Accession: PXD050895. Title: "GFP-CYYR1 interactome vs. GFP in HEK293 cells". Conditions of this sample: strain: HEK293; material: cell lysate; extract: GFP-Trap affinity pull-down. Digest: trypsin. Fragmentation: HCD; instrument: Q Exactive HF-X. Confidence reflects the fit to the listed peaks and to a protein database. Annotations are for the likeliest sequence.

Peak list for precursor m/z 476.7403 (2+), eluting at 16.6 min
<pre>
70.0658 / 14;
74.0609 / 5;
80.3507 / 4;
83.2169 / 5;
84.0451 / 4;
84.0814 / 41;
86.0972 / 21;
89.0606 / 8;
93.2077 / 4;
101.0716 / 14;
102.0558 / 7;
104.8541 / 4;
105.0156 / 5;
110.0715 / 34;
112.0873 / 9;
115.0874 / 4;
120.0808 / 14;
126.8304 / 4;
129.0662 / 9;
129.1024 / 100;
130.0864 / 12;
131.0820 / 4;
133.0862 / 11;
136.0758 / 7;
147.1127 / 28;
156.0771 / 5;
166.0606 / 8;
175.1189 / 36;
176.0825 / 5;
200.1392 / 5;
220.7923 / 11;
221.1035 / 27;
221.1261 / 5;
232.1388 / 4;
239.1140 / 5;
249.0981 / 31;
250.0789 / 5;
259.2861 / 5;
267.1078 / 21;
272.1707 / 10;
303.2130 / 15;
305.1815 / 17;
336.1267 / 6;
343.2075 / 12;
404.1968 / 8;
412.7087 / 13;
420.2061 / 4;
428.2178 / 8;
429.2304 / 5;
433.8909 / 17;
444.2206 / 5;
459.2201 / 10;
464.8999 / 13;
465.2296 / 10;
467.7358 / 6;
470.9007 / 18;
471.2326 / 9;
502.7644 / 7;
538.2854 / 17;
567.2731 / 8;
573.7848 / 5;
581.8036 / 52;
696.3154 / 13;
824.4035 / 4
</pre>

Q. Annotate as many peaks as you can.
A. y1 at 147.11; y3 at 305.18; y4 at 420.21; y5 at 567.27; y6 at 696.32; y7 at 824.40; y7²⁺ at 412.71; b2 at 129.07; y1-H2O at 129.10; y1-NH3 at 130.09; y7-NH3²⁺ at 404.20; a2 at 101.07; parent-H2O²⁺ at 467.74; immonium T at 74.06; immonium E-H2O at 84.05; immonium K-NH3 at 84.08; immonium E at 102.06; immonium F at 120.08

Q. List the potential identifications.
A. GAKEFDGTK
Probability correct: 0.99

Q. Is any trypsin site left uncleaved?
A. 1, on the C-terminal side of K3.